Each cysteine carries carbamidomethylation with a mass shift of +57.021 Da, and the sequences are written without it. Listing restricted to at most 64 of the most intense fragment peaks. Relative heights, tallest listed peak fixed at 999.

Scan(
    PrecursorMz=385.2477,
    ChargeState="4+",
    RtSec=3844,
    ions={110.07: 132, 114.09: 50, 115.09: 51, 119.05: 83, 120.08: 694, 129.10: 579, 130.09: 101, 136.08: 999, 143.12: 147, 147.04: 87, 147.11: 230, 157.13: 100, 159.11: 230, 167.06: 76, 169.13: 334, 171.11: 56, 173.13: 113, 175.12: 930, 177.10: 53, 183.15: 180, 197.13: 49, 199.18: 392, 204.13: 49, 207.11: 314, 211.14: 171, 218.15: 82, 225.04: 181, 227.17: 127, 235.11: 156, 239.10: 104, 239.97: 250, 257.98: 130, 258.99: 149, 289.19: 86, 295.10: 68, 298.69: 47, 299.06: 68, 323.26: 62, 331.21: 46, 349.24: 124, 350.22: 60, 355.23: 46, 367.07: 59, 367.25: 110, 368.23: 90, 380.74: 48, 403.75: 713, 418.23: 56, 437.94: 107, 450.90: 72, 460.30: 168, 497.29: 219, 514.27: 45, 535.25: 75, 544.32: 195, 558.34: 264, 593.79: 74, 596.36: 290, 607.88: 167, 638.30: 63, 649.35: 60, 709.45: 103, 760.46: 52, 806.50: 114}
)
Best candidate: ILPVGGIKEKTIAAK (very strong)
Mods: none; Chemical formula: C71H128N18O19; Share of listed intensity explained: 22%; Cleavages seen: 8 of 14; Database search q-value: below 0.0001; From protein: Lon protease homolog, mitochondrial (LONP1, P36776); Species: Homo sapiens
Labelled peaks: y1-H2O (129.10) | a2 (199.18) | y11^2 (558.34) | y1 (147.11) | y6^3 (211.14) | y12^2 (607.88) | b2 (227.17) | y13^3 (437.94) | y1-NH3 (130.09) | y3 (289.19) | y2 (218.15) | y7 (760.46) | y7^2 (380.74)
Probably co-isolated: YALPLVGHRK, 3+, precursor 385.23. Ions: b2 (235.11) | y4 (497.29) | y5 (596.36) | y6 (709.45) | y7 (806.50)

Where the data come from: The study's record names Homo sapiens and Mus musculus. The digest was prepared with trypsin. The experiment used Q Exactive as its mass spectrometer.